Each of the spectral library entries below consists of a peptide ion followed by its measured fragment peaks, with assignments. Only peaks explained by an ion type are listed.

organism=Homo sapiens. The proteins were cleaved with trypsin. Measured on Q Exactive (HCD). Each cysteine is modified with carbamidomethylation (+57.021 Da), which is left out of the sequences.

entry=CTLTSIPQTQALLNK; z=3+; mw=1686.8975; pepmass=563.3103
m/z 915.52: 26 y8
m/z 898.50: 37 y8-NH3
m/z 787.46: 86 y7
m/z 686.42: 23 y6
m/z 658.33: 39 b6-H2O
m/z 558.36: 31 y5
m/z 545.24: 33 b5-H2O
m/z 507.30: 43 y9++ isotope
m/z 506.79: 37 y9++
m/z 498.29: 49 y9-NH3++
m/z 497.79: 19 y9-H2O++
m/z 487.33: 24 y4
m/z 375.17: 30 b3
m/z 374.24: 33 y3
m/z 357.16: 39 b3-H2O
m/z 327.17: 36 PQT internal
m/z 309.15: 17 PQT-H2O internal
m/z 262.09: 55 b2
m/z 261.16: 58 y2
m/z 244.17: 24 y4++
m/z 244.07: 28 b2-H2O
m/z 226.12: 100 PQ internal
m/z 215.14: 51 TL internal
m/z 201.12: 24 SI internal
$$$$
Certainty: high, 99%

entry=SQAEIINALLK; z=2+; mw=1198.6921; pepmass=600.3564
m/z 1095.65: 6 y10-NH3
m/z 984.61: 76 y9
m/z 913.56: 33 y8
m/z 784.53: 25 y7
m/z 671.45: 37 y6
m/z 558.36: 26 y5
m/z 444.32: 9 y4
m/z 416.18: 7 b4
m/z 412.26: 23 IINA internal
m/z 373.28: 14 y3
m/z 314.17: 11 AEI internal
m/z 299.17: 25 INA internal
m/z 287.13: 30 b3
m/z 270.11: 8 b3-NH3
m/z 260.20: 19 y2
m/z 216.10: 100 b2
$$$$
Certainty: high, 99%

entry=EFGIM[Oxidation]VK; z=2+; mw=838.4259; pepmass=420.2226
m/z 710.39: 7 y6
m/z 646.39: 4 y6-CH4SO
m/z 563.32: 100 y5
m/z 506.30: 13 y4
m/z 499.32: 88 y5-CH4SO
m/z 442.30: 7 y4-CH4SO
m/z 429.21: 7 b4-H2O
m/z 393.22: 78 y3
m/z 329.22: 30 y3-CH4SO
m/z 318.15: 41 GIM[Oxidation] internal
m/z 259.11: 26 b2-H2O
m/z 249.12: 39 a2
m/z 246.18: 31 y2
m/z 228.17: 4 y2-H2O
$$$$
Certainty: high, 99%